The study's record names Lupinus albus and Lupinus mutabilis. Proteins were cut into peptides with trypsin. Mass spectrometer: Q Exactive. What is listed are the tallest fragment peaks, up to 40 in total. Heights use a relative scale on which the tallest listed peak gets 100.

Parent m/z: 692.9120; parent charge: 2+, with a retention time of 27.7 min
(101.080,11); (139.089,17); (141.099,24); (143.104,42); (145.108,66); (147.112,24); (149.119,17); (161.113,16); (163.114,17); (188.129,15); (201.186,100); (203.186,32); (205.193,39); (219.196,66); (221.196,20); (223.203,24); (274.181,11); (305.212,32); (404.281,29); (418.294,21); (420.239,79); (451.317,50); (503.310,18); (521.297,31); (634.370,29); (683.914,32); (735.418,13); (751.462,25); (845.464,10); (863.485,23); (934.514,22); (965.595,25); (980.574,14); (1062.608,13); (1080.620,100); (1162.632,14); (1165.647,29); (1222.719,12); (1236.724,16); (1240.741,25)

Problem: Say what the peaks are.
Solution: 451.317 = y1 +K(itraq8), 751.462 = y4 +TQA, 965.595 = y6 +TI, 420.239 = b1 +(itraq8)-D, 634.370 = b3 +TI, 735.418 = b4 +T, 863.485 = b5 +Q, 934.514 = b6 +A, 845.464 = b5-18, 683.914 = parent-18^2, 305.212 = tag ion

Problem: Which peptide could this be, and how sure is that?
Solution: {"(itraq8)-DTITQAK(itraq8)": "90%"}

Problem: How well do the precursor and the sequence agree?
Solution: Theoretical m/z = 692.9164, thus error = -6.4 ppm.

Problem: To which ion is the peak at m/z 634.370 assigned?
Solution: m/z 634.370 is identified as b3, representing the first 3 residues (DTI), charge 1+.